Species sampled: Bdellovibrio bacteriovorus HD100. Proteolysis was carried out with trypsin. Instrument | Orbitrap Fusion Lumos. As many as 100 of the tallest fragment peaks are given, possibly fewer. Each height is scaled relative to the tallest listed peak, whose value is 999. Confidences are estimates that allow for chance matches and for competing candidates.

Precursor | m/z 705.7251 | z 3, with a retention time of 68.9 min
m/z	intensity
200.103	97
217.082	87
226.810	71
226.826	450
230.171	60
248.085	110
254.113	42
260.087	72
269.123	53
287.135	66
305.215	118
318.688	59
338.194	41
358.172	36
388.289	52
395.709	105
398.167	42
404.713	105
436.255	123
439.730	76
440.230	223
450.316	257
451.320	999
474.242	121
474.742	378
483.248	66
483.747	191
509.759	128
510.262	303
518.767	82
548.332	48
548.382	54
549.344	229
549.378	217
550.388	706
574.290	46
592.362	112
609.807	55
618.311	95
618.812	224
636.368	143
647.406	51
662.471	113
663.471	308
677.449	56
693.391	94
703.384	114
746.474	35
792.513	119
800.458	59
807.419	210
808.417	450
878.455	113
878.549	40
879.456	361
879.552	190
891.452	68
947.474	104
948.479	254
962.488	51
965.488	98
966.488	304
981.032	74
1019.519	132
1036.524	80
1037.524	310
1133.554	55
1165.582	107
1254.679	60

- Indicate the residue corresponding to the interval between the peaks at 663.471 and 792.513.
  The gap is 129.042, which matches glutamate (E), residue mass 129.043.

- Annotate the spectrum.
    451.320 y1
  550.388 y2
  808.417 b5
  879.456 b6
  1037.524 b8
  663.471 y3
  966.488 b7
  948.479 b7-H2O
  549.344 b2
  879.552 y5
  636.368 b3
  1019.519 b8-H2O
  436.255 b1
  792.513 y4
  305.215 cleaved tag
  703.384 y11-NH3²⁺
  1165.582 b9
  200.103 AQ internal
  693.391 b4
  217.082 SE internal
  260.087 SGD internal
  287.135 SAQ internal
  269.123 SAQ-H2O internal
  358.172 ASAQ internal

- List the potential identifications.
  {"[TMTpro]-MLSGDASAQASELVK[TMTpro]": "99%"}

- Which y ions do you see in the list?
  y1, y2, y3, y4 and y5.

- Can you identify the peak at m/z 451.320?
  The peak at m/z 451.320 is the ion y1, which here means the last residue (K), charge 1+.

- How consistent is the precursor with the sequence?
  Computed m/z 705.7252, giving -0.2 ppm error.